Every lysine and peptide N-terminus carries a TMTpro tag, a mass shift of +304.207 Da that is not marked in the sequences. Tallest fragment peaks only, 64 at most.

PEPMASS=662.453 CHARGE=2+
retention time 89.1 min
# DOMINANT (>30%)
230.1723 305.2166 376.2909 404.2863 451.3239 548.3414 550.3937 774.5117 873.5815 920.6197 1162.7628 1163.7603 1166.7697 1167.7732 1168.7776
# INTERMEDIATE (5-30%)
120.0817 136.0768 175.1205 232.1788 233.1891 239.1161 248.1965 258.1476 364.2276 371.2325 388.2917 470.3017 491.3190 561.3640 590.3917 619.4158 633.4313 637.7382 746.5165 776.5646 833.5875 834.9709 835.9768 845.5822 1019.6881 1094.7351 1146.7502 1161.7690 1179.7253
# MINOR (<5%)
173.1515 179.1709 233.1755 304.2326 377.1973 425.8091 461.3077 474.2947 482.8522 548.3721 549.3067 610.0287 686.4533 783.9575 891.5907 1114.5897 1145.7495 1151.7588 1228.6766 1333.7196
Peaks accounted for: y1 451.3239, y2 550.3937, y4 776.5646, y5 833.5875, y6 920.6197, b1 404.2863, b2 491.3190, b3 548.3414, b5 774.5117, b6 873.5815, a1 376.2909, a5 746.5165, a6 845.5822, internal SGI 258.1476, internal SGIL 371.2325, tag ion 305.2166
Likeliest peptide: VSGILVK
How sure: 90%
Modifications: only the fixed ones
Elemental formula: C49[13C]14H112N10[15N]4O15
Matched intensity: 50%
Bond coverage: 5 of 6
Species: Mus musculus

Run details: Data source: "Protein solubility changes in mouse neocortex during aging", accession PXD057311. Biological source: Mus musculus. The sample: run type: fraction series; material: neocortex; fraction: basic pH fraction 30. Enzyme used for proteolysis: trypsin. The fragmentation method was HCD, and the measurements were made on Orbitrap Exploris 480.